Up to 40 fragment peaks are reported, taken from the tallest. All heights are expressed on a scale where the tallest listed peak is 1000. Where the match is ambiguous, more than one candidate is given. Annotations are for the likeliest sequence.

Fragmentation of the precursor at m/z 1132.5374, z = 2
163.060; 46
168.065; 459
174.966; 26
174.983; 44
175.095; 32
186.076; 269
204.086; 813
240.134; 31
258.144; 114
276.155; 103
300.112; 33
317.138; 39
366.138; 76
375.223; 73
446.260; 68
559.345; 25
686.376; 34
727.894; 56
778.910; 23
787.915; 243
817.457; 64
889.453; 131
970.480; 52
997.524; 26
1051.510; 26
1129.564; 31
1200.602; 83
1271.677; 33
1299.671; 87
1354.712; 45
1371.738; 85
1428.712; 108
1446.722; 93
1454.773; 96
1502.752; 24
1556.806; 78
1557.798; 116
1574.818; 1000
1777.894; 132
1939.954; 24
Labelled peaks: y2 +EK 276.16; y3 +V 375.22; y4 +A 446.26; y5 +L 559.35; b2 +C(cam)R 317.14; b9 997.52; y2-18 258.14; b2-17 300.11; ox HexNAc-2H2O 168.07; ox HexNAc-H2O 186.08; ox HexNAc 204.09; ox HexHexNAc 366.14; Y0^2 686.38; Y1^2 787.92; Y2^2 889.45; Y3^2 970.48; Y4^2 1051.51; Y0 1371.74; Y1 1574.82; Y2 1777.89; Y3 1939.95
Candidates:
1. C(cam)RPIN(HexNAc2Hex3)ATLAVEK (confidence 90%)
Modifications: carbamidomethylation on C1 and an N-glycan of composition HexNAc2Hex3 on N5; Theoretical neutral mass: 2263.0512 Da; Precursor error: +4.0 ppm; Bonds covered: 5 of 11; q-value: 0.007; Precursor neutral mass: 2263.060 Da

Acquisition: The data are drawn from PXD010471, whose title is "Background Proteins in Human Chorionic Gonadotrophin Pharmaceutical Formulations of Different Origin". Sample origin: Homo sapiens. Proteolytic enzyme: trypsin. Acquired on Q Exactive with HCD.